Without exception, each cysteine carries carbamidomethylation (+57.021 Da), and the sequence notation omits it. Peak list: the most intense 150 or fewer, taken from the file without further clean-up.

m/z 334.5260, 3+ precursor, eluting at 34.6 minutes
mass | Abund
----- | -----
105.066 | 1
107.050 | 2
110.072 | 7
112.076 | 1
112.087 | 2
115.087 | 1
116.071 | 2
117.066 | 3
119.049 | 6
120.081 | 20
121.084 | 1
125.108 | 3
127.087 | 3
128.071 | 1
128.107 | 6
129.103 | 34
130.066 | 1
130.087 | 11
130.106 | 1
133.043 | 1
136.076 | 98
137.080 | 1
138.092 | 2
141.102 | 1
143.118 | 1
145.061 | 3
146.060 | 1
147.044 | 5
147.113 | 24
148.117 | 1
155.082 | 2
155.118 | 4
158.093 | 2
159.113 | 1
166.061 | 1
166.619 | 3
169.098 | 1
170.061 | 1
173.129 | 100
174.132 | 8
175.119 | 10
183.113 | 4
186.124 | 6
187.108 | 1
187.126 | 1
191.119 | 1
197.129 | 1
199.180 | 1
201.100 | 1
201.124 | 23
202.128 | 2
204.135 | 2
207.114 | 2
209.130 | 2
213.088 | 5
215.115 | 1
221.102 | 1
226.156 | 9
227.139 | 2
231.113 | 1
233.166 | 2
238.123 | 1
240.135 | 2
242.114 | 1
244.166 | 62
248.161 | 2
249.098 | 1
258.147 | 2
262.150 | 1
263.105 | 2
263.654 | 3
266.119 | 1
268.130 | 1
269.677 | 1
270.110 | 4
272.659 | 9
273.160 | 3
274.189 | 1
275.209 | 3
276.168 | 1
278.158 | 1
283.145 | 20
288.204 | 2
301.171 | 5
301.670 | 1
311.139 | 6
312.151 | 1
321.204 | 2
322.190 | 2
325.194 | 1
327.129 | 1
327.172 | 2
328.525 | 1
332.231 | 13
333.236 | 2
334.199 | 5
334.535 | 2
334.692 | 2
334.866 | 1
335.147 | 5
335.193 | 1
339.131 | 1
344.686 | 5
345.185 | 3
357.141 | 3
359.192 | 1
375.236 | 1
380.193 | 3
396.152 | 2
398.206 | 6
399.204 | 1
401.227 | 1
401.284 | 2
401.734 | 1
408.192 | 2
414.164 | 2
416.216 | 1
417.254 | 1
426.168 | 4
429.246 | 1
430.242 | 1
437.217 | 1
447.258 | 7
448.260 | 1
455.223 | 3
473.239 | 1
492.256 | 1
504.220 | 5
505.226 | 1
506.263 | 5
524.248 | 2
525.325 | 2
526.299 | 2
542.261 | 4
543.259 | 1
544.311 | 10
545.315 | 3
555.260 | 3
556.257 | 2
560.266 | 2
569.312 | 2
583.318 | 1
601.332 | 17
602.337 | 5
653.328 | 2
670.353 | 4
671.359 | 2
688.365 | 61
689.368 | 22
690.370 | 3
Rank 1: LSISGPDGKK (very strong)
Modifications: none
Error: +0.9 ppm
Bond coverage: 8 of 9
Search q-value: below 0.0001
What each peak is:
int(SG-CO) 117.066
int(GP-CO) 127.087
y1-H2O 129.103
y1-NH3 130.087
y1-H2O+i 130.106
int(SG) 145.061
y1 147.113
y1+i 148.117
int(GP) 155.082
y3^2 166.619
a2 173.129
a2+i 174.132
b2-H2O 183.113
int(GK) 186.124
int(GK)+i 187.126
b2 201.124
b2+i 202.128
int(PD) 213.088
int(ISG-H2O) 240.135
int(SGP) 242.114
int(ISG) 258.147
y5-H2O^2 263.654
int(GPD) 270.110
y5^2 272.659
y5^2+i 273.160
y2 275.209
y6^2 301.171
y6^2+i 301.670
int(GPDG) 327.129
parent-H2O^3 328.525
y3 332.231
y3+i 333.236
y7^2 344.686
y7^2+i 345.185
int(SGPD) 357.141
int(PDGK) 398.206
y8^2 401.227
y4-H2O 429.246
y4 447.258
y4+i 448.260
y5-H2O 526.299
y5 544.311
y5+i 545.315
y6-H2O 583.318
y6 601.332
y6+i 602.337
y7 688.365
y7+i 689.368
y7+2i 690.370

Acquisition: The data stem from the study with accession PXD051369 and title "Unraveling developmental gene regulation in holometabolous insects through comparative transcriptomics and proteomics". organism=Bombyx mori. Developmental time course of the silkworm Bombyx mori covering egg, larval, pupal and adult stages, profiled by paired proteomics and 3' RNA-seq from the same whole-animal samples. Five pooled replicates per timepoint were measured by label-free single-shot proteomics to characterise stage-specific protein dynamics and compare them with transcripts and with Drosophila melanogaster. The proteins were cleaved with trypsin. Acquisition: HCD on Orbitrap Exploris 480.